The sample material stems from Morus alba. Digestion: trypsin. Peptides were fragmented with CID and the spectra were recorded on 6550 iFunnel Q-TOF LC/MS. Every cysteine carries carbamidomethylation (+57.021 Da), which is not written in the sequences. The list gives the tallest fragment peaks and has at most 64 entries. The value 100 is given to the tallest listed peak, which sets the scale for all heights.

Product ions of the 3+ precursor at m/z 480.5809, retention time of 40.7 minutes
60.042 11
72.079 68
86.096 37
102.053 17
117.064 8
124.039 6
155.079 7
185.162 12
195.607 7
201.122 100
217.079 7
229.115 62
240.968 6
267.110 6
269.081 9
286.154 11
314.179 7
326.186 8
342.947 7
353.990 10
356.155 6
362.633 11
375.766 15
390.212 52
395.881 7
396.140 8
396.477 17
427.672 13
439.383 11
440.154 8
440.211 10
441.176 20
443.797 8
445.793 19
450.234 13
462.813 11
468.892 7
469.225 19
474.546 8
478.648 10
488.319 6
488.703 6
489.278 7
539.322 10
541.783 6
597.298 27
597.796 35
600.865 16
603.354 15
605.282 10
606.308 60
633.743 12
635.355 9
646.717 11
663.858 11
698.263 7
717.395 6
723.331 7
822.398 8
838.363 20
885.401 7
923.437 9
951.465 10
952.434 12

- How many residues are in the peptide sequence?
  Residues: 12.

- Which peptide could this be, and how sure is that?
  DLEEHVDIVSQR
Reliability: 0.90

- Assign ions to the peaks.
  {"201.122": "a2", "72.079": "V immonium", "229.115": "b2", "606.308": "y10^2", "390.212": "y3", "86.096": "L/I immonium", "597.796": "y10-NH3^2", "597.298": "y10-H2O^2", "838.363": "b7", "286.154": "y2-NH3", "195.607": "y3^2", "723.331": "b6", "489.278": "y4", "267.110": "int EH", "541.783": "y9^2", "717.395": "y6"}

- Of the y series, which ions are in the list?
  y3, y4, y6, y9 and y10.